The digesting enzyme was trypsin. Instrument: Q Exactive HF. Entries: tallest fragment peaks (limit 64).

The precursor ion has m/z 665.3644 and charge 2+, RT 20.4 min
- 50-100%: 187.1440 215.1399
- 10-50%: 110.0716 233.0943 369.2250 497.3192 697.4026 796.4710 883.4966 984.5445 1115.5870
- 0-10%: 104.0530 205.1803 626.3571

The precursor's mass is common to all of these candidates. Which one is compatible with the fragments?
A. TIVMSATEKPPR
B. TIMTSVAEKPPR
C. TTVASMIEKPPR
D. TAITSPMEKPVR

B: TIMTSVAEKPPR. Matched b and y ions by option: 5 for A, 9 for B, 3 for C and 0 for D.

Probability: 0.99
Peak identities: 104.05 [imm M], 187.14 [a2], 215.14 [b2], 233.09 [int. MT], 369.23 [y3], 497.32 [y4], 626.36 [y5], 697.40 [y6], 796.47 [y7], 883.50 [y8], 984.54 [y9], 1115.59 [y10]